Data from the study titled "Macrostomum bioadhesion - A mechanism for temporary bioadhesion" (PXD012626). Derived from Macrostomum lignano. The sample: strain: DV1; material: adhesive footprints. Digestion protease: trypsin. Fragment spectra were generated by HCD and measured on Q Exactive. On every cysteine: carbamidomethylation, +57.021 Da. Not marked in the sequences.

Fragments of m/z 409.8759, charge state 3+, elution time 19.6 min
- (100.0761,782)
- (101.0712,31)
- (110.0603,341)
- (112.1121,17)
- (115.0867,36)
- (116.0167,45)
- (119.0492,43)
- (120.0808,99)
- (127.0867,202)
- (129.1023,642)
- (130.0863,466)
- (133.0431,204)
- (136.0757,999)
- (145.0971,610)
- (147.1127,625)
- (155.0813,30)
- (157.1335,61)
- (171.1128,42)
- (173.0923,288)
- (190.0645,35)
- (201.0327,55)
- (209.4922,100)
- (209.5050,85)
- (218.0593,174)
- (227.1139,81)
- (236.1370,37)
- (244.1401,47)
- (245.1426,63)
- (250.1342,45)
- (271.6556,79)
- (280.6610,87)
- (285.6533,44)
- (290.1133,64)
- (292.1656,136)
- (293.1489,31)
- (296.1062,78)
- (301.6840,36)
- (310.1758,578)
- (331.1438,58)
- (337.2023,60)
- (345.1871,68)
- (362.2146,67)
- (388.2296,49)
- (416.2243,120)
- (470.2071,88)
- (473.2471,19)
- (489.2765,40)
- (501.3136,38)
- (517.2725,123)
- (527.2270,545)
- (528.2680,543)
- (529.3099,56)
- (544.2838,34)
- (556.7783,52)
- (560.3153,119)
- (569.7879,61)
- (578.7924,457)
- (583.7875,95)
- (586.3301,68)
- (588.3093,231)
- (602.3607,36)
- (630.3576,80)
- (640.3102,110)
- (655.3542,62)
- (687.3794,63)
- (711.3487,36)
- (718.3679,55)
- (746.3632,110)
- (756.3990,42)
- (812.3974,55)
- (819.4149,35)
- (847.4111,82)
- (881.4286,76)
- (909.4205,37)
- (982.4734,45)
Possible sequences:
* ATSRTAIGCYK	0.99
Mods: only the fixed ones
Elemental formula: C51H86N16O17S
Backbone bonds with an ion: 9 of 10
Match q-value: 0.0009
Explained peaks:
136.0757	imm(Y)
129.1023	y1-H2O
147.1127	y1
145.0971	a2
310.1758	y2
527.2270	y4
528.2680	y9 2+
130.0863	y1-NH3
578.7924	y10 2+
173.0923	b2
588.3093	b6
133.0431	imm(C(cam))
218.0593	int(GC)
292.1656	y2-H2O
517.2725	b5
416.2243	b4
560.3153	a6
640.3102	y5
470.2071	y3
345.1871	int(TSR)
569.7879	y10-H2O 2+
331.1438	int(IGC)
812.3974	y7
388.2296	a4
244.1401	int(SR)
250.1342	b5-H2O 2+
285.6533	b6-H2O 2+
171.1128	int(IG)
489.2765	a5
711.3487	y6
190.0645	int(GC-CO)
293.1489	y2-NH3
155.0813	b2-H2O